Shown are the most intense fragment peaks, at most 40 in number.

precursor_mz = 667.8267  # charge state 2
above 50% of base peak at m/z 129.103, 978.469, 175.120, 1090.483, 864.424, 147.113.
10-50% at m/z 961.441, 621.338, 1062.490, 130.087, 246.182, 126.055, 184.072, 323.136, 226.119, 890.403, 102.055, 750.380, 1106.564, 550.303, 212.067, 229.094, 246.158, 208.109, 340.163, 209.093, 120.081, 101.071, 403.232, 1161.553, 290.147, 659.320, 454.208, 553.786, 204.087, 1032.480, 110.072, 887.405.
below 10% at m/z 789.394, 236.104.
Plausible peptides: {"NNKNNEAFLDR": "confident, 99%"}
Formula: C55H87N19O20
Matched intensity: 48%
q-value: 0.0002
Measured neutral mass: 1333.639 Da
Peak identities:
102.055 imm E
120.081 imm F
175.120 y1
212.067 b2-NH3
229.094 b2
290.147 y2
340.163 b3-NH3
403.232 y3
454.208 b4-NH3
550.303 y4
553.786 y9++
621.338 y5
659.320 p-NH3++
750.380 y6
864.424 y7
961.441 y8-NH3
978.469 y8
1106.564 y9

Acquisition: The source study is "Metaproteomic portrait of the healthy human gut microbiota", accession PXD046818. Recorded for this sample: organism: human gut metagenome; material: feces; clinical group: healthy. Digestion was done with trypsin. Mass spectrometer orbitrap, fragmentation HCD.